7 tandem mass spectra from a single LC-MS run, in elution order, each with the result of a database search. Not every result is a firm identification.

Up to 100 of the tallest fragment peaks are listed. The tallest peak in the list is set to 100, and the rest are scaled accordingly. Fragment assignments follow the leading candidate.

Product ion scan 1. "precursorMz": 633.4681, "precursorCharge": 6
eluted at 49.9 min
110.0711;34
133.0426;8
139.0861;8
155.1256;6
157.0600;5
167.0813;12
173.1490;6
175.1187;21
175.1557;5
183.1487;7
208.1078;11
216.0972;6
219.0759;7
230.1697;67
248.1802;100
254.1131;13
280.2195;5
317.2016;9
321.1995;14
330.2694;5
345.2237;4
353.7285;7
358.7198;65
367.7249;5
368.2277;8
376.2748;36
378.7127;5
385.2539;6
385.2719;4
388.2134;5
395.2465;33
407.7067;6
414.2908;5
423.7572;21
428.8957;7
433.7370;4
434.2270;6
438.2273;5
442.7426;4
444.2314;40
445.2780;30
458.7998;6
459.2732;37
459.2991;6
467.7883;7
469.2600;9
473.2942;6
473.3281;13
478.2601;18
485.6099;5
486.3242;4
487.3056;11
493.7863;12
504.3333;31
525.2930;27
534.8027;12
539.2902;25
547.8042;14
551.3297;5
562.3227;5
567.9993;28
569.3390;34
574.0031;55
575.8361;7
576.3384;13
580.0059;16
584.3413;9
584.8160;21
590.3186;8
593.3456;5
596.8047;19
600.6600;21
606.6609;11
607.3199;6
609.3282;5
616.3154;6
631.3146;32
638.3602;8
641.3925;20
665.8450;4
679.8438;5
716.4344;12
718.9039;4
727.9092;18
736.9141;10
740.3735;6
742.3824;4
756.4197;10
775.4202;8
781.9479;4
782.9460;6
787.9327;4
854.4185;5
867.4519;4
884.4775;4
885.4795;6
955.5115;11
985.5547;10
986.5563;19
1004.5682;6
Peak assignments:
y1	376.2748
y2	504.3333
y3	641.3925
y3(2+)	321.1995
y4	756.4197
y4(2+)	378.7127
y5	884.4775
y5(2+)	442.7426
y6	955.5115
y6(2+)	478.2601
y7(2+)	534.8027
b3(2+)	395.2465
b4(2+)	423.7572
b5(2+)	459.2732
b6(2+)	539.2902
b7(2+)	596.8047
y2-18	486.3242
y2-17	487.3056
y5-17	867.4519
y5-18(2+)	433.7370
y5-17(2+)	434.2270
y6-18(2+)	469.2600
y8-17(2+)	590.3186
b8-98(2+)	631.3146
b9-98(2+)	679.8438
imm(H)	110.0711
imm(C(cam))	133.0426
intact tag	230.1697
Candidate sequences: {"[TMT6plex]-K[TMT6plex]SDGAC[Carbamidomethyl]DS[Phospho]PSS[Phospho]DK[TMT6plex]ENSSQIAQDHQK[TMT6plex]": 0.45, "[TMT6plex]-K[TMT6plex]SDGAC[Carbamidomethyl]DS[Phospho]PS[Phospho]SDK[TMT6plex]ENSSQIAQDHQK[TMT6plex]": 0.25, "[TMT6plex]-K[TMT6plex]SDGAC[Carbamidomethyl]DS[Phospho]PSSDK[TMT6plex]ENS[Phospho]SQIAQDHQK[TMT6plex]": 0.15, "[TMT6plex]-K[TMT6plex]SDGAC[Carbamidomethyl]DS[Phospho]PSSDK[TMT6plex]ENSS[Phospho]QIAQDHQK[TMT6plex]": 0.10}
Positional isomers that this scan does not fully resolve.
Protein's organism: Homo sapiens

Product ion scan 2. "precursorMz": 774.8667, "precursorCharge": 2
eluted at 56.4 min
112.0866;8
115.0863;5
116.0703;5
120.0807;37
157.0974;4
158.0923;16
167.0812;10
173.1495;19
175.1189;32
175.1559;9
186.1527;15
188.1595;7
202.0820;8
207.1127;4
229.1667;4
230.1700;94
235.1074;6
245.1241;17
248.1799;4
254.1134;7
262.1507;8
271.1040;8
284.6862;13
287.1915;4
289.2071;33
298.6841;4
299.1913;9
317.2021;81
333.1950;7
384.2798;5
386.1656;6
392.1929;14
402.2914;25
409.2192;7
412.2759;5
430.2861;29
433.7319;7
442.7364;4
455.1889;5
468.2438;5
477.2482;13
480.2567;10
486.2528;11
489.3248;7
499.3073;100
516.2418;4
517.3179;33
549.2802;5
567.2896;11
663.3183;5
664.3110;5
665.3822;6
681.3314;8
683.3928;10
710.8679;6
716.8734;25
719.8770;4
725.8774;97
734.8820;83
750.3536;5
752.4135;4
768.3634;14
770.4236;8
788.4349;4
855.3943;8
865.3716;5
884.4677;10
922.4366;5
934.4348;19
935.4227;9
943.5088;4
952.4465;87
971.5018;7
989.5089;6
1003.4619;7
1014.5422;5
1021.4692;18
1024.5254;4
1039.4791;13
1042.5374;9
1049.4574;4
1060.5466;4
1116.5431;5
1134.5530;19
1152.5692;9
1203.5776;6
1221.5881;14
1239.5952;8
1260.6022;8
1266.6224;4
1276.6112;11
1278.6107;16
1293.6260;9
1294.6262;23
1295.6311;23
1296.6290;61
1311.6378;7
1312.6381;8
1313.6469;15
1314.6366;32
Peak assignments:
y1	175.1189
y2	262.1507
y3	409.2192
y4	480.2567
y5	567.2896
y6	681.3314
y7	768.3634
y8	855.3943
y9	952.4465
b1	317.2021
b2	430.2861
y1-17	158.0923
y2-17	245.1241
y3-17	392.1929
y5-18	549.2802
y6-18	663.3183
y6-17	664.3110
y7-18	750.3536
y9-18	934.4348
y9-17	935.4227
y10-98	1021.4692
y11-98	1134.5530
b2-18	412.2759
b3-98	499.3073
b5-98	683.3928
b6-98	770.4236
b7-98	884.4677
b8-98	971.5018
b9-98	1042.5374
a1	289.2071
a2	402.2914
precursor-98(2+)	725.8774
int(SN)	202.0820
int(FS-28)	207.1127
int(FS)	235.1074
int(PSSN)	386.1656
imm(R-17)	112.0866
imm(F)	120.0807
intact tag	230.1700
Candidate sequences: {"[TMT6plex]-SLS[Phospho]PSSNSAFSR": 0.99}
Bond coverage: 11 of 11
Protein's organism: Homo sapiens
Residues the ladder does not order: none

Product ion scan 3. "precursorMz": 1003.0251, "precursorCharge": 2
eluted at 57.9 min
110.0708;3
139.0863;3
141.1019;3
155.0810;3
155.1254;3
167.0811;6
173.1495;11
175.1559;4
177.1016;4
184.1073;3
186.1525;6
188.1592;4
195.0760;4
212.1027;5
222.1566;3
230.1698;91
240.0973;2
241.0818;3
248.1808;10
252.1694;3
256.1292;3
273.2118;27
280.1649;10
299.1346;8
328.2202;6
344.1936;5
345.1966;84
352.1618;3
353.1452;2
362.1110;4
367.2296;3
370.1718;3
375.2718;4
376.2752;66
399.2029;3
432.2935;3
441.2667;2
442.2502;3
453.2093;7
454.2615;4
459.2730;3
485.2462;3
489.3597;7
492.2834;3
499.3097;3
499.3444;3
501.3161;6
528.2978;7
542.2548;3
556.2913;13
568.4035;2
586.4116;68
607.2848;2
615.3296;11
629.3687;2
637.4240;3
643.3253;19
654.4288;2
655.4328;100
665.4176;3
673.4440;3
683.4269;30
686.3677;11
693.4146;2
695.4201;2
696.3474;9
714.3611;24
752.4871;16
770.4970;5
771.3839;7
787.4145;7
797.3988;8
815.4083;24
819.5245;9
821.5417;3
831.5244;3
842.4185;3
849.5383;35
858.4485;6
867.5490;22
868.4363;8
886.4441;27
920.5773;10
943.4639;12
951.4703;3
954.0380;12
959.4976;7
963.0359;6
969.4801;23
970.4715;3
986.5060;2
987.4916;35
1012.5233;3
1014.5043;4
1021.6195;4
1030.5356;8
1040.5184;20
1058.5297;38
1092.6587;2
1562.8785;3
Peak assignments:
y1	376.2752
y2	489.3597
y3	586.4116
b1	345.1966
b2	442.2502
b3	556.2913
b4	643.3253
b5	714.3611
b6	815.4083
b7	886.4441
b8	987.4916
b9	1058.5297
y3-18	568.4035
y4-98	655.4328
y5-98	752.4871
y6-98	849.5383
y7-98	920.5773
y8-98	1021.6195
y9-98	1092.6587
y14-98	1562.8785
b5-18	696.3474
b6-18	797.3988
b7-18	868.4363
b8-18	969.4801
b8-17	970.4715
b9-18	1040.5184
a3	528.2978
a4	615.3296
a5	686.3677
a6	787.4145
a7	858.4485
a8	959.4976
a9	1030.5356
precursor-98(2+)	954.0380
int(PN-28)	184.1073
int(PN)	212.1027
int(PNS)	299.1346
int(PPS[Phospho])	362.1110
int(PNSA)	370.1718
int(PNSATA)	542.2548
intact tag	230.1698
Candidate sequences: {"[TMT6plex]-DPNSATATAPPS[Phospho]PLK[TMT6plex]": 0.99}
Bond coverage: 12 of 14
Protein's organism: Homo sapiens
Residues the ladder does not order: P10-S12

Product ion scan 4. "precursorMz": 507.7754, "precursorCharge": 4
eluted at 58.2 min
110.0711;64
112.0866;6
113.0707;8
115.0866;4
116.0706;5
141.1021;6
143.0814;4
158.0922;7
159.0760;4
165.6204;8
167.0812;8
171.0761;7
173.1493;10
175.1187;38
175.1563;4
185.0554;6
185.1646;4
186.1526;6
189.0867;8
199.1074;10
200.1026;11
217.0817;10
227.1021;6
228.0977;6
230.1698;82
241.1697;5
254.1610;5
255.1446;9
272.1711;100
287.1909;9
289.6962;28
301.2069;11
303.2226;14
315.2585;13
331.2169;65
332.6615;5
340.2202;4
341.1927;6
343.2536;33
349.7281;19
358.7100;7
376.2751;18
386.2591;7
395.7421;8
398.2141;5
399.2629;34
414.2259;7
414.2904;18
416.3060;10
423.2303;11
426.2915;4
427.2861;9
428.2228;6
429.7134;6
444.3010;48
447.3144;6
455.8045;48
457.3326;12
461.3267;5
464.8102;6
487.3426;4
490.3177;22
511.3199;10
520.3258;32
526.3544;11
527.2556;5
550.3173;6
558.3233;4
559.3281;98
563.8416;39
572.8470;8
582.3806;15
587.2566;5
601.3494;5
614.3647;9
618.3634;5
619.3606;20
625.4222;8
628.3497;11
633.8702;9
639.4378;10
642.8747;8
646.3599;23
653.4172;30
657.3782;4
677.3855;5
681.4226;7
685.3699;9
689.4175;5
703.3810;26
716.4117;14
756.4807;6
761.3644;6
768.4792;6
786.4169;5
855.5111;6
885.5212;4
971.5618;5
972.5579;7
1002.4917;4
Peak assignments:
y1	175.1187
y2	272.1711
b1	331.2169
b2	444.3010
b3	559.3281
b4	646.3599
b5	703.3810
y1-17	158.0922
y2-18	254.1610
y2-17	255.1446
y3-98	341.1927
y4-98(2+)	349.7281
y5-98(2+)	399.2629
y6-98(2+)	455.8045
y7-98(2+)	520.3258
y8-98(2+)	563.8416
y9-98(2+)	614.3647
y10-98(2+)	642.8747
b2-18	426.2915
b4-18	628.3497
b5-18	685.3699
b6-18	786.4169
b8-18	1002.4917
a1	303.2226
a2	416.3060
a4	618.3634
int(GT)	159.0760
int(TS-18)	171.0761
int(TS)	189.0867
int(SE)	217.0817
int(VK[TMT6plex])	457.3326
imm(R-17)	112.0866
intact tag	230.1698
Candidate sequences: {"[TMT6plex]-TLDSGTSEIVK[TMT6plex]S[Phospho]PR": 0.99}
Bond coverage: 7 of 13
Protein's organism: Homo sapiens
Residues the ladder does not order: T6-S12

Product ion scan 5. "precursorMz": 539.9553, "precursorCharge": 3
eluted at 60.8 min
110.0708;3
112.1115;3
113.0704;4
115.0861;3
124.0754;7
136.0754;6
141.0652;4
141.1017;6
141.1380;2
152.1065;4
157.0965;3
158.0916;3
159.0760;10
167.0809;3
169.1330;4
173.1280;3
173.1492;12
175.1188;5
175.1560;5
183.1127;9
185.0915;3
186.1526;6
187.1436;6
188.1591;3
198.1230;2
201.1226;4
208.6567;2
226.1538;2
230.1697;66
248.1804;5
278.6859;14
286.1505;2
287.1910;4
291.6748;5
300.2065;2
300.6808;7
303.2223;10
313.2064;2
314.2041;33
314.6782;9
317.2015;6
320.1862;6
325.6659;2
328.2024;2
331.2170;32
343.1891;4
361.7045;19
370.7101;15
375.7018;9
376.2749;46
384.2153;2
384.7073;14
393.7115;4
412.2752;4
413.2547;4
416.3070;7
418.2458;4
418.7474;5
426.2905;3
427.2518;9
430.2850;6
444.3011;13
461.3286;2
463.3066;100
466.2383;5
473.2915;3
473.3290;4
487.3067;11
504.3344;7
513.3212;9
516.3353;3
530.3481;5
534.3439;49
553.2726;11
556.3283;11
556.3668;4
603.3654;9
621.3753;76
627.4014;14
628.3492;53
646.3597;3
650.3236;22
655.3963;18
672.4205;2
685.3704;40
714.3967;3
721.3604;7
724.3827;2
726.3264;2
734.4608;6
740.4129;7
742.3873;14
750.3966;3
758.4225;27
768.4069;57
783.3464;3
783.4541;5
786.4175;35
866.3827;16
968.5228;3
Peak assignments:
y1	376.2749
y2	463.3066
y3	534.3439
y4	621.3753
y5	734.4608
b1	331.2170
b2	444.3011
b4	726.3264
b5	783.3464
y3-18	516.3353
y4-18	603.3654
b2-18	426.2905
b3-98	513.3212
b4-98	628.3492
b5-98	685.3704
b6-98	786.4175
b6-18	866.3827
a1	303.2223
a2	416.3070
int(GT-18)	141.0652
int(GT)	159.0760
int(IS-28)	173.1280
int(IS-18)	183.1127
int(IS)	201.1226
intact tag	230.1697
Candidate sequences: {"[TMT6plex]-TIS[Phospho]DGTISASK[TMT6plex]": 0.99}
Bond coverage: 9 of 10
Protein's organism: Homo sapiens
Residues the ladder does not order: S3-D4

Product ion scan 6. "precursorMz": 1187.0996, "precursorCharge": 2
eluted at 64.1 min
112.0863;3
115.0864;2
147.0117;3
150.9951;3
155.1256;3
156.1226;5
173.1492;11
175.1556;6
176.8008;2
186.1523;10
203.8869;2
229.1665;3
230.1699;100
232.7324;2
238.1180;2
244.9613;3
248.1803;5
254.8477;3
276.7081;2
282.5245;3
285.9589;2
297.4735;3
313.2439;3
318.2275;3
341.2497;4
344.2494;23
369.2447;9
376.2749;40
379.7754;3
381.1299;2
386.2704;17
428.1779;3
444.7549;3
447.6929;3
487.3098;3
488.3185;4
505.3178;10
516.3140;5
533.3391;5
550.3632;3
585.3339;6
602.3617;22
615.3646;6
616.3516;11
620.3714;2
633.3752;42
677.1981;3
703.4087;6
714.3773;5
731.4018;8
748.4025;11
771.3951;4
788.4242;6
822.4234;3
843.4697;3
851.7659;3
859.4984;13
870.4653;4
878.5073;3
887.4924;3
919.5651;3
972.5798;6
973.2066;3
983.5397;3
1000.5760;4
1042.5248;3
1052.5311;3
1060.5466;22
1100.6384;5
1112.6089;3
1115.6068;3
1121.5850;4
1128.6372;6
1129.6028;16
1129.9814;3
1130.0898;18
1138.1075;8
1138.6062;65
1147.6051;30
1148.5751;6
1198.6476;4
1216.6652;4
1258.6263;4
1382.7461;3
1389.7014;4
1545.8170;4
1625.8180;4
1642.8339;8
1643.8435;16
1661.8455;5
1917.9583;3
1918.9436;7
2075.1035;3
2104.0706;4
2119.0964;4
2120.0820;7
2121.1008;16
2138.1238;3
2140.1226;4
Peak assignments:
y1	376.2749
y2	505.3178
y3	633.3752
y4	748.4025
y7	1060.5466
b1	386.2704
b2	533.3391
y2-18	487.3098
y3-18	615.3646
y3-17	616.3516
b2-17	516.3140
b3-98	602.3617
b4-98	731.4018
b5-98	788.4242
b6-98	887.4924
b7-98	1000.5760
b8-98	1128.6372
b13-98	1642.8339
precursor-98(2+)	1138.1075
int(PSQD)	428.1779
imm(R-17)	112.0863
intact tag	230.1699
Candidate sequences: {"[TMT6plex]-RFS[Phospho]EGVLQSPSQDQEK[TMT6plex]": 0.90, "[TMT6plex]-RFSEGVLQS[Phospho]PSQDQEK[TMT6plex]": 0.05}
Positional isomers that this scan does not fully resolve.
Bond coverage: 7 of 15
Protein's organism: Homo sapiens
Residues the ladder does not order: S3-S9, P10-Q12

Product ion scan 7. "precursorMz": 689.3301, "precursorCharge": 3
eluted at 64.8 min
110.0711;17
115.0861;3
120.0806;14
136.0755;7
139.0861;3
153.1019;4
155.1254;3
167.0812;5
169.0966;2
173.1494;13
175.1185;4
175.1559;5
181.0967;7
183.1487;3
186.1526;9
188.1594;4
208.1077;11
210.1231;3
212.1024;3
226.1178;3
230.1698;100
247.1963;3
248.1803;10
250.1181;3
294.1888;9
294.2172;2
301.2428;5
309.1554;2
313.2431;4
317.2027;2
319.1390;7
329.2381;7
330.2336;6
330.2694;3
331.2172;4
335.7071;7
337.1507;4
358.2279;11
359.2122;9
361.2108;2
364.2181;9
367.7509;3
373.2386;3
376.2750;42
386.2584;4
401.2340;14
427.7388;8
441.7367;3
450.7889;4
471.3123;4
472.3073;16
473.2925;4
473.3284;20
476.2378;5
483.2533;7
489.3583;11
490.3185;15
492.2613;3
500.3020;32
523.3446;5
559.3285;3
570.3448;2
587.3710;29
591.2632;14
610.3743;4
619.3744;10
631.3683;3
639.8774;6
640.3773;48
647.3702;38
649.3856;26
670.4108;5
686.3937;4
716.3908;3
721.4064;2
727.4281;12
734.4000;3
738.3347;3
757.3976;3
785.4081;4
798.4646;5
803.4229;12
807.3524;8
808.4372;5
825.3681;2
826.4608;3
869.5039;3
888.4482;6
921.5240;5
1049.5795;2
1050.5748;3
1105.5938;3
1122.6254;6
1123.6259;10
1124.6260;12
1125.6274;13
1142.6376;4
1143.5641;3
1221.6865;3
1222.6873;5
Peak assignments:
y1	376.2750
y2	490.3185
y3	587.3710
y3(2+)	294.1888
b2	401.2340
b3	500.3020
b4	647.3702
b5	734.4000
y2-17	473.2925
y3-17	570.3448
y4-98	670.4108
y4-98(2+)	335.7071
y5-98	727.4281
y5-98(2+)	364.2181
y6-98	798.4646
y7-98	869.5039
b5-18	716.3908
b6-98	803.4229
a2	373.2386
a3	472.3073
a4	619.3744
imm(F)	120.0806
intact tag	230.1698
Candidate sequences: {"[TMT6plex]-GNVFSS[Phospho]PTAAGT[Phospho]PNK[TMT6plex]": 0.95}
Bond coverage: 7 of 14
Protein's organism: Homo sapiens
Residues the ladder does not order: G1-N2, S6-T12

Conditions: The sample derives from Homo sapiens. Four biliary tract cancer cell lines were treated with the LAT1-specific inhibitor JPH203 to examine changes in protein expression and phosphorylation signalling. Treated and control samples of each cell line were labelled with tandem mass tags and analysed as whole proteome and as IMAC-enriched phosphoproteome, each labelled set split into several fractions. Experimental condition: strain: HuCCT1; material: biliary tract cancer cells; extract: IMAC phosphopeptide enrichment. Digestion enzyme: trypsin. MS instrument: Q Exactive.